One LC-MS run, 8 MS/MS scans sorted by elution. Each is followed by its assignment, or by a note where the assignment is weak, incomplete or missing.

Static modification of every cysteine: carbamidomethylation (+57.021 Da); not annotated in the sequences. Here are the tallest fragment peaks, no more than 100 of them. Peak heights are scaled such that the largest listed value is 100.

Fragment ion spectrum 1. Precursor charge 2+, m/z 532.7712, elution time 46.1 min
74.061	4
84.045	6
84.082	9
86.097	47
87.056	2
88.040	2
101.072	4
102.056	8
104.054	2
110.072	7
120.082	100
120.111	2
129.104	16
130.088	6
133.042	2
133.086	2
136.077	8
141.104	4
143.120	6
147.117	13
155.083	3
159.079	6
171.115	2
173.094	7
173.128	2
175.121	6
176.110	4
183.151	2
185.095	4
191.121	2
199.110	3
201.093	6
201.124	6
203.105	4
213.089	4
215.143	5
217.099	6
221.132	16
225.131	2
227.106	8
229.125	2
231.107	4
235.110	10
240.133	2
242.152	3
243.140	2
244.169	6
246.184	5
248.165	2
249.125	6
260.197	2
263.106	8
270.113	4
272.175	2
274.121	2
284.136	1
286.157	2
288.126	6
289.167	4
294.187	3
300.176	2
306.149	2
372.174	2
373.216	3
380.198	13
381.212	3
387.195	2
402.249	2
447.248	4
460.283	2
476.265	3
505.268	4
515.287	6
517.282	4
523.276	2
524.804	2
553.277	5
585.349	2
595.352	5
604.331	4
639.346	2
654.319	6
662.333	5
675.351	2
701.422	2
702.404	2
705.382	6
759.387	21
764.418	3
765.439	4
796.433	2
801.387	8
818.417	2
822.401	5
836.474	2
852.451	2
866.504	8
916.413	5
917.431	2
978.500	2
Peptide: TGFPEMLGGR
Conf.: 55%
Next best: -
Ion assignments: 120.08 -> imm(F); 86.10 -> imm(L/I); 759.39 -> y7; 380.20 -> y7(2+); 102.06 -> imm(E); 175.12 -> y1; 84.05 -> imm(E-H2O); 159.08 -> b2; 662.33 -> y6; 74.06 -> a1; 289.17 -> y3; 104.05 -> imm(M); 402.25 -> y4; 306.15 -> b3

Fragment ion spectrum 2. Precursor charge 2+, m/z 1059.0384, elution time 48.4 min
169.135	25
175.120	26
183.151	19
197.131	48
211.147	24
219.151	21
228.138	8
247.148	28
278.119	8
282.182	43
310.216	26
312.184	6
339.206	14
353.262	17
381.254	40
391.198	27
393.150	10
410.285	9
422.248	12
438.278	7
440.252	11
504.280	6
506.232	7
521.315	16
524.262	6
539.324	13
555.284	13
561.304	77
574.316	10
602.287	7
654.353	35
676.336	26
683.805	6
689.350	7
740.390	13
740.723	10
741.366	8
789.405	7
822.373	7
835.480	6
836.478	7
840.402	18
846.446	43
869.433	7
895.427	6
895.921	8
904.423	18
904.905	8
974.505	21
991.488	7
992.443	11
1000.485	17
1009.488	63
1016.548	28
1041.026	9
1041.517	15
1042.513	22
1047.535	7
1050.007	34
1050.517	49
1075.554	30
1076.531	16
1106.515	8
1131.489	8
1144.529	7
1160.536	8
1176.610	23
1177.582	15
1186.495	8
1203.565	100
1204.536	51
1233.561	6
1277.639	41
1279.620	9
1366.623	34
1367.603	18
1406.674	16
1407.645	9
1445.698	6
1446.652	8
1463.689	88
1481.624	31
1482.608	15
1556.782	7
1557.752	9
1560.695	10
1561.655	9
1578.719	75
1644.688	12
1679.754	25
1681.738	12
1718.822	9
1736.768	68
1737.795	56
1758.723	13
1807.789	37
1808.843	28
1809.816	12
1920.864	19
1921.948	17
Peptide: VPLAGTDGETTTQGLDGLSER
Conf.: 99%
Next best: -
PTMs: none; Cleavages seen: 19 of 20; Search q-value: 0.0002; Protein's organism: Homo sapiens
Ion assignments: 1463.69 -> y14; 561.30 -> y5; 1578.72 -> y15; 1736.77 -> y17; 1009.49 -> y20(2+); 1050.52 -> precursor-NH3(2+); 197.13 -> b2; 846.45 -> y8; 282.18 -> int. PLA; 1277.64 -> y12; 381.25 -> b4; 654.35 -> b7; 1050.01 -> precursor-H2O(2+); 1075.55 -> y10; 391.20 -> y3; 310.22 -> b3; 676.34 -> y6; 175.12 -> y1; 169.14 -> a2; 1679.75 -> y16; 211.15 -> int. PL; 1176.61 -> y11; 1042.51 -> b11; 974.51 -> y9; 183.15 -> int. PL-CO; 904.42 -> y18(2+); 840.40 -> b9; 1000.49 -> y20-H2O(2+); 521.32 -> b6-H2O; 1406.67 -> y13; 339.21 -> int. PLAG; 555.28 -> int. PLAGTD; 539.32 -> b6; 440.25 -> int. PLAGT; 1560.70 -> y15-H2O; 1718.82 -> y17-H2O; 1446.65 -> y14-NH3; 895.92 -> y18-NH3(2+); 1556.78 -> b16; 438.28 -> b5; 789.41 -> y7; 1445.70 -> y14-H2O; 895.43 -> y18-H2O(2+); 504.28 -> y4

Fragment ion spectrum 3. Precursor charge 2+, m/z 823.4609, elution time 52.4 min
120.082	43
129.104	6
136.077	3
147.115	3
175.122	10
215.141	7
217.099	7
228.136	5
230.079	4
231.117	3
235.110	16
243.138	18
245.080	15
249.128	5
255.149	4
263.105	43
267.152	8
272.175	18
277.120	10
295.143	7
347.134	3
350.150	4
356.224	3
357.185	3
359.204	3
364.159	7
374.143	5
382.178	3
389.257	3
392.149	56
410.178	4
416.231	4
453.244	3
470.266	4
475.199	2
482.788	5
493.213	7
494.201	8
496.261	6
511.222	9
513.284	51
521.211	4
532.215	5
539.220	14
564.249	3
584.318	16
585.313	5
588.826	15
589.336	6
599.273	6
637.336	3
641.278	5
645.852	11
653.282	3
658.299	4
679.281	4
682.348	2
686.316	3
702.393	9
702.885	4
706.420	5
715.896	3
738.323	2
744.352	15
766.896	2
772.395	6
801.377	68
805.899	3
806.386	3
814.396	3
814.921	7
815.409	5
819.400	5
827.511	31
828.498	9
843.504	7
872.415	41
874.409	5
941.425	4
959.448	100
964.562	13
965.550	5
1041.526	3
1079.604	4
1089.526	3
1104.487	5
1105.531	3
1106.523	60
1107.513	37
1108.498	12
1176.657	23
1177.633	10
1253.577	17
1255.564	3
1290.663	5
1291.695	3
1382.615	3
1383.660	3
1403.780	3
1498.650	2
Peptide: LEINPDHPIVETLR
Conf.: 99%
Next best: -
PTMs: none; Cleavages seen: 9 of 13; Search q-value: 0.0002; Protein's organism: Homo sapiens
Ion assignments: 801.38 -> b7-H2O; 827.51 -> y7; 1176.66 -> y10; 243.14 -> b2; 588.83 -> y10(2+); 964.56 -> y8; 645.85 -> y11(2+); 175.12 -> y1; 702.39 -> y12(2+); 215.14 -> a2; 814.92 -> precursor-NH3(2+); 1290.66 -> y11; 819.40 -> b7; 482.79 -> y8(2+); 350.15 -> int. PDH; 1079.60 -> y9; 470.27 -> b4; 453.24 -> b4-NH3; 637.34 -> y11-NH3(2+); 389.26 -> y3; 356.22 -> b3; 1403.78 -> y12; 682.35 -> b6; 766.90 -> y13(2+)

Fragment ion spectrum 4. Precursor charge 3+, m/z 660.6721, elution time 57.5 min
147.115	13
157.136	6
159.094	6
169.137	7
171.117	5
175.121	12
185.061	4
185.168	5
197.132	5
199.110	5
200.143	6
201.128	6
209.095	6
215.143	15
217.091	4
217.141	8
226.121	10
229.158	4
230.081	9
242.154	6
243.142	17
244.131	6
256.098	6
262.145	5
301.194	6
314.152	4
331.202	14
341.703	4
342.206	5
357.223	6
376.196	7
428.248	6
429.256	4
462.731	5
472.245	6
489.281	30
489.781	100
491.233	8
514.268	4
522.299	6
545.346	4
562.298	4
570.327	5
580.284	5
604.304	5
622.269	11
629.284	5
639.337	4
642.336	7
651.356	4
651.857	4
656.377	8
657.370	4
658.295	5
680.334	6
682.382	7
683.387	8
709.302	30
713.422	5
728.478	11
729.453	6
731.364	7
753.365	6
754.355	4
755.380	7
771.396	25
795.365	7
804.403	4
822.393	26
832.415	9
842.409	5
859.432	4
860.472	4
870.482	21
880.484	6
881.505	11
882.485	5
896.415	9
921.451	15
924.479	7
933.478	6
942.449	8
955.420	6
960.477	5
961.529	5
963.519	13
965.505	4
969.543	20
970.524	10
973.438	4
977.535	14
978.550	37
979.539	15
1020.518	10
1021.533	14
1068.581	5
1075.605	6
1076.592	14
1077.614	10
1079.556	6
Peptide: LQSQISDTSVVLSMDNSR
Conf.: 99%
Next best: -
PTMs: none; Cleavages seen: 11 of 17; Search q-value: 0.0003
Ion assignments: 709.30 -> y6; 822.39 -> y7; 921.45 -> y8; 175.12 -> y1; 622.27 -> y5; 1020.52 -> y9; 491.23 -> y4; 942.45 -> b9-H2O; 376.20 -> y3; 242.15 -> b2; 753.37 -> y14-H2O(2+); 301.19 -> a3; 580.28 -> y16(3+); 960.48 -> b9; 570.33 -> b5; 657.37 -> b6; 639.34 -> b6-H2O

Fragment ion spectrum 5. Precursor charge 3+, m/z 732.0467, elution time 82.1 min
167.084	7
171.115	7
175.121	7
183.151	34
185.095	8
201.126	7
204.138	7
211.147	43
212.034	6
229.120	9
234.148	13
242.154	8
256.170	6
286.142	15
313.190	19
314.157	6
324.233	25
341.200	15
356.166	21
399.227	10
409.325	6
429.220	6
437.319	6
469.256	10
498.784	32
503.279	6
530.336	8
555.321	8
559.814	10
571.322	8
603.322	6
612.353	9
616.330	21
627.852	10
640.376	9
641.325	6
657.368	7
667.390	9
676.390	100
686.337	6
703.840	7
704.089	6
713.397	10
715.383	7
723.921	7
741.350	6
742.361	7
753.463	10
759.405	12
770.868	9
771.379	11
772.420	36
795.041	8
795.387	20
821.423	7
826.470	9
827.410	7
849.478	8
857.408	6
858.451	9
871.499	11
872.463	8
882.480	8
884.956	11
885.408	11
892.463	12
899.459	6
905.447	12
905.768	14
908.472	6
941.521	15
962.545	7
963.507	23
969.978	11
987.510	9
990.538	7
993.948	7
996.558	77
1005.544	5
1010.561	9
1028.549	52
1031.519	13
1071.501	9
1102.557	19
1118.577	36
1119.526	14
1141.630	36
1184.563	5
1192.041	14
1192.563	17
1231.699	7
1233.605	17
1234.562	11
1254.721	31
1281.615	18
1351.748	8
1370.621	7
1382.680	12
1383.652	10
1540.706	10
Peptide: AAIGIDLGTTYSCVGVFQHGK
Conf.: 90%
Next best: -
PTMs: only the fixed ones; Cleavages seen: 15 of 20; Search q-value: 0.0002; Protein's organism: Homo sapiens
Ion assignments: 772.42 -> y7; 616.33 -> y5; 313.19 -> b4; 1281.62 -> y11; 341.20 -> y3; 1031.52 -> y9; 1382.68 -> y12; 871.50 -> y8; 969.98 -> y18(2+); 469.26 -> y4; 1540.71 -> y14; 770.87 -> y14(2+); 715.38 -> y6; 742.36 -> y13(2+); 827.41 -> y15(2+); 204.14 -> y2; 641.33 -> y11(2+); 256.17 -> b3

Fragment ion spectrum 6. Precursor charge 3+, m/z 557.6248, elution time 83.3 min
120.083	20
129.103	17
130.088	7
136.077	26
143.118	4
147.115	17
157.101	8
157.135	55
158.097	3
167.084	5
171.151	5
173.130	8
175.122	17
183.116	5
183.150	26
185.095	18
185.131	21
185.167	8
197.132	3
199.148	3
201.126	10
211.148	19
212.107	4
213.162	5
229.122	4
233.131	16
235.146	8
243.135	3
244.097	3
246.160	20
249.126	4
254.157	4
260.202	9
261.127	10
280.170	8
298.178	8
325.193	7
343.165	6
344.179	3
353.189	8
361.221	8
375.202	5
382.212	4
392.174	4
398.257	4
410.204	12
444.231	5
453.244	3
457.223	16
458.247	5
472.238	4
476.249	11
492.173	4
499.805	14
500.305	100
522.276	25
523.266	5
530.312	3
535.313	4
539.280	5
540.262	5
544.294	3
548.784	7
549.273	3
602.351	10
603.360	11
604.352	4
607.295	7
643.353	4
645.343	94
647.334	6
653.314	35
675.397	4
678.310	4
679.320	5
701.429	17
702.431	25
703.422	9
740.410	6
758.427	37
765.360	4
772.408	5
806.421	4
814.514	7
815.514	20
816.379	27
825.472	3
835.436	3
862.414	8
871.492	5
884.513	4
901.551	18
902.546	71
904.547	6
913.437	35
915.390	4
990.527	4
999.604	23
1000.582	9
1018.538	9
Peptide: RPLYDIPYMFEAR
Conf.: 99%
Next best: -
PTMs: none; Cleavages seen: 10 of 12; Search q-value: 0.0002; Protein's organism: Homo sapiens
Ion assignments: 645.34 -> b5; 758.43 -> b6; 653.31 -> y5; 913.44 -> y7; 816.38 -> y6; 136.08 -> imm(Y); 522.28 -> y4; 120.08 -> imm(F); 246.16 -> y2; 175.12 -> y1; 457.22 -> y7(2+); 1018.54 -> b8; 740.41 -> b6-H2O; 375.20 -> y3; 254.16 -> b2; 530.31 -> b4; 158.10 -> y1-NH3

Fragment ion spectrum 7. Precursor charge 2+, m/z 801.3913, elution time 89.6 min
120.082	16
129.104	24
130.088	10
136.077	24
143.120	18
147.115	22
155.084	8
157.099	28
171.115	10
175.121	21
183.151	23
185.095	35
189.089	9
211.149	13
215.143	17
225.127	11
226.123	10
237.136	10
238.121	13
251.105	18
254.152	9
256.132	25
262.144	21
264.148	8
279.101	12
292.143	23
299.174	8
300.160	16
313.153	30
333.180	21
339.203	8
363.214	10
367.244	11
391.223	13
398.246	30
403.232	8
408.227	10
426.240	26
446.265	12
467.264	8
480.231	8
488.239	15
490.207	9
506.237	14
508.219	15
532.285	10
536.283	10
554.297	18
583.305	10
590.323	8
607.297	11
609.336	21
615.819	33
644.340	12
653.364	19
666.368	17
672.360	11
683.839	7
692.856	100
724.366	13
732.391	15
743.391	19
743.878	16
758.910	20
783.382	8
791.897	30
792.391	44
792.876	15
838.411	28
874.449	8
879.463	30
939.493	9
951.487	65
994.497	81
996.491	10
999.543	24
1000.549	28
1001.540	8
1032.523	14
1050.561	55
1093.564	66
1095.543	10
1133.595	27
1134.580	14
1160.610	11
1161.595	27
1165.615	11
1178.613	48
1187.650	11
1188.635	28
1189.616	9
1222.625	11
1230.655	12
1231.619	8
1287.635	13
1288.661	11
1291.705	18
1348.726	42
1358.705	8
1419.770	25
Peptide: DYTGPESYVAQMIK
Conf.: 75%
Next best: -
Ion assignments: 792.39 -> precursor-H2O(2+); 136.08 -> imm(Y); 129.10 -> y1-H2O; 147.12 -> y1; 251.11 -> a2; 743.88 -> y13(2+); 792.88 -> precursor-NH3(2+); 279.10 -> b2; 1222.63 -> y11; 1165.62 -> y10; 130.09 -> y1-NH3; 583.31 -> y10(2+); 939.49 -> y8

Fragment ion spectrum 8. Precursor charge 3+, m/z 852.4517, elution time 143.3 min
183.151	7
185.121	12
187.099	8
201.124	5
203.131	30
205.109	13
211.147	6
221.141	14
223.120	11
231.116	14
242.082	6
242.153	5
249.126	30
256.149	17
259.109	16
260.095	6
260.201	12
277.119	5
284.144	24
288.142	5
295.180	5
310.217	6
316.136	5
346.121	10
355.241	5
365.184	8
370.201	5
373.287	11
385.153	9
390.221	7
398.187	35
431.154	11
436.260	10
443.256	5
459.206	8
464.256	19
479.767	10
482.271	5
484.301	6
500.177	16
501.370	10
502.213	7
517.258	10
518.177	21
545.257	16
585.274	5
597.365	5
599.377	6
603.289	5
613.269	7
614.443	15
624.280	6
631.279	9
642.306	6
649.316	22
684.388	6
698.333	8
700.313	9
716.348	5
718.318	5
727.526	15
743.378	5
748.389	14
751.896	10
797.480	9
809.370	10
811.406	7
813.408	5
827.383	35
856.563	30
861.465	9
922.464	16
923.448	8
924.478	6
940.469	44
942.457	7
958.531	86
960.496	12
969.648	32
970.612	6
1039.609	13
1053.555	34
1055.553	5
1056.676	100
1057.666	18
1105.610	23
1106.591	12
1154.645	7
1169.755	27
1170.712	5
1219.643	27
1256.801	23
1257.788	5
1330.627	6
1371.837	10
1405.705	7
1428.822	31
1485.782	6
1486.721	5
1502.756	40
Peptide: EPVGVCGQIIPWNFPLVMQGWK
Conf.: 90%
Next best: -
PTMs: only the fixed ones; Cleavages seen: 13 of 21; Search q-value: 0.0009; Protein's organism: Homo sapiens
Ion assignments: 958.53 -> y8; 940.47 -> b9; 1502.76 -> y12; 398.19 -> int. PWN; 827.38 -> b8; 1053.56 -> b10; 1219.64 -> y10; 1105.61 -> y9; 649.32 -> y5; 464.26 -> b5-H2O; 545.26 -> int. PWNF; 922.46 -> b9-H2O; 748.39 -> y6; 346.12 -> int. CGQ; 751.90 -> y12(2+); 479.77 -> y8(2+); 809.37 -> b8-H2O; 861.47 -> y7; 187.10 -> y3-NH3(2+); 923.45 -> b9-NH3; 459.21 -> int. CGQI; 365.18 -> b4-H2O; 390.22 -> y3; 1405.71 -> y11; 624.28 -> b6-H2O; 642.31 -> b6; 310.22 -> int. PLV; 482.27 -> b5; 743.38 -> y12-NH3(2+)

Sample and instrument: The sample was obtained from Homo sapiens. Experimental condition: strain: HK-2; material: cells; treatment: sodium oxalate. The protease used was trypsin. MS2 spectra: HCD, acquired on Q Exactive.